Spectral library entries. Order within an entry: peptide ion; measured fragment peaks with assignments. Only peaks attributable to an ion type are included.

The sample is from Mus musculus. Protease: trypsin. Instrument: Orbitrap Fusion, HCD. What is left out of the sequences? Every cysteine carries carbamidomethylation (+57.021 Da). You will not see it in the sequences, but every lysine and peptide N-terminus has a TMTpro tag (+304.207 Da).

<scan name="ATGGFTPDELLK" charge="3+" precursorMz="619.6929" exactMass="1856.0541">
<mz_values>102.055 120.081 185.092 199.107 213.087 215.139 217.082 221.128 243.135 245.077 249.124 282.706 296.124 305.215 314.135 324.120 342.130 348.259 358.162 376.253 443.179 451.321 455.215 477.300 509.811 534.322 564.406 591.344 677.489 710.417 738.412 788.522 806.531 811.464 821.448 839.460 921.559 1018.613 1051.539 1180.580</mz_values>
<intensity_values>23 239 114 23 485 39 19 41 21 56 37 18 33 100 136 32 556 44 23 156 31 1000 140 63 29 84 756 377 159 244 586 30 76 110 150 688 76 78 53 100</intensity_values>
<label>"immonium E" "immonium F" "int PD-CO" "int TP" "int PD" "int EL-CO" "int DE-CO" "int FT-CO" "int EL" "int DE" "int FT" "y2 2+" "int TPD-H2O" "whole tag" "int TPD" "int PDE-H2O" "int PDE" "a1" "int DEL" "b1" "int TPDE" "y1" "int PDEL" "b2" "y6 2+" "b3" "y2" "b4" "y3" "a5" "b5" "y4-H2O" "y4" "a6" "b6-H2O" "b6" "y5" "y6" "b8" "b9"</label>
</scan>
Match probability: 99%

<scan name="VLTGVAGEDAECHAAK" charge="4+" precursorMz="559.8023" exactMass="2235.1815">
<mz_values>102.055 110.071 141.066 157.097 159.076 187.071 209.103 245.077 258.108 298.098 302.099 305.215 316.114 361.118 365.731 369.135 373.135 376.289 404.284 445.747 451.321 498.179 501.263 510.268 517.369 522.359 545.788 593.396 600.406 603.300 618.417 657.426 658.815 667.822 675.438 687.328 696.333 722.846 730.455 731.852 746.511 774.507 890.488</mz_values>
<intensity_values>33 148 32 33 52 67 28 18 29 64 46 105 22 19 147 32 32 83 379 117 250 26 49 60 177 345 134 342 52 197 145 96 33 56 1000 41 334 38 116 235 62 206 59</intensity_values>
<label>"immonium E" "immonium H" "int TG-H2O" "int GV" "int TG" "int GE" "int HA" "int ED" "int AGE" "int CH" "int GED" "whole tag" "int EDA" "int AEC" "y4 2+" "int CHA" "int AGED" "a1" "b1" "y5 2+" "y1" "int AECH" "y6-H2O 2+" "y6 2+" "b2" "y2" "y7 2+" "y3" "b3-H2O" "y8 2+" "b3" "b4-H2O" "y9-H2O 2+" "y9 2+" "b4" "y10-H2O 2+" "y10 2+" "y11-H2O 2+" "y4" "y11 2+" "a5" "b5" "y5"</label>
</scan>
Match probability: 99%